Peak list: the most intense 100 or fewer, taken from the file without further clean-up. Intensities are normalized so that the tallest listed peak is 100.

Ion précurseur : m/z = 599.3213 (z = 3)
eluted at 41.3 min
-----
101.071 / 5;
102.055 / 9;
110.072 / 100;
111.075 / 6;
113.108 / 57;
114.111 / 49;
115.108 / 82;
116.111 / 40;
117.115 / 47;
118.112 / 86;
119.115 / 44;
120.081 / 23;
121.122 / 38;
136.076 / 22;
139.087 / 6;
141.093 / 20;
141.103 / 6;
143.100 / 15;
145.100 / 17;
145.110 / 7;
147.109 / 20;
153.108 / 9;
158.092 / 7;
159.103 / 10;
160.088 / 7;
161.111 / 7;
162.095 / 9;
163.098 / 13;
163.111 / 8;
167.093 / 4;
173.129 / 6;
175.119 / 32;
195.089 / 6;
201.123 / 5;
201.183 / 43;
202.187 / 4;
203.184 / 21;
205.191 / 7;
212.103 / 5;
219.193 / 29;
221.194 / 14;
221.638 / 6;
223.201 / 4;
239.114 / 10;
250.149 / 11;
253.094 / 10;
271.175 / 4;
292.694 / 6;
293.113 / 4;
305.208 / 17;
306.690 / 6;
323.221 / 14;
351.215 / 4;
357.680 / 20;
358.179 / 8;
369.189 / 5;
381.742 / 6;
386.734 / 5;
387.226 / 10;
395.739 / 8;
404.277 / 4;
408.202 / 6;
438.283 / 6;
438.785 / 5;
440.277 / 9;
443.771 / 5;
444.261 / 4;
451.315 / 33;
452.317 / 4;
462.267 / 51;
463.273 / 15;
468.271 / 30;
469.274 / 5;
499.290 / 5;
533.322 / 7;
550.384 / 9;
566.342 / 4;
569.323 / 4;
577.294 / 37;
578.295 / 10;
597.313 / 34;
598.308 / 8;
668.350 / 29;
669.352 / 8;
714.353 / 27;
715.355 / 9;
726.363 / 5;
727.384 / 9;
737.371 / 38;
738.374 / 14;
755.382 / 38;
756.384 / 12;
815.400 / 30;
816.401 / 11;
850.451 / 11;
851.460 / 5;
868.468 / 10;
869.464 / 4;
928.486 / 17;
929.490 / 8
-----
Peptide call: [iTRAQ8plex]-YEASILTHDSSIR
Match probability: 99%
Not ruled out: none
Formula: C71[13C]7H126N21[15N]O26; Theoretical neutral mass: 1794.9419 Da; Mass error: +0.1 ppm; Protein: Fibrinogen gamma chain (FGG, P02679); Observed mass: 1794.942 Da; Order taken from the database: S10-I12
Annotation:
102.06: immonium E
110.07: immonium H
111.08: immonium H 13C
113.11: reporter ion
114.11: reporter ion
115.11: reporter ion
116.11: reporter ion
117.12: reporter ion
118.11: reporter ion
119.12: reporter ion
121.12: reporter ion
136.08: immonium Y
158.09: y1-NH3+
173.13: internal SI-CO
175.12: y1+
201.12: internal SI
239.11: internal TH
253.09: internal HD
271.18: y2-NH3+
357.68: y6++
358.18: y6++ 13C
408.20: y7++
440.28: a1+
444.26: y4-H2O+
462.27: y4+
463.27: y4+ 13C
468.27: b1+
469.27: b1+ 13C
569.32: a2+
577.29: y5+
578.30: y5+ 13C
597.31: b2+
668.35: b3+
669.35: b3+ 13C
714.35: y6+
715.36: y6+ 13C
737.37: b4-H2O+
738.37: b4-H2O+ 13C
755.38: b4+
756.38: b4+ 13C
815.40: y7+
816.40: y7+ 13C
850.45: b5-H2O+
851.46: b5-H2O+ 13C
868.47: b5+
869.46: b5+ 13C
928.49: y8+
929.49: y8+ 13C

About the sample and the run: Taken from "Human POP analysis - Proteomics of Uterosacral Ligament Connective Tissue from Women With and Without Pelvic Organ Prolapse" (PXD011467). The biological material was derived from Homo sapiens. Sample details: material: uterosacral ligament connective tissue. The digesting enzyme was trypsin. MS instrument: Q Exactive.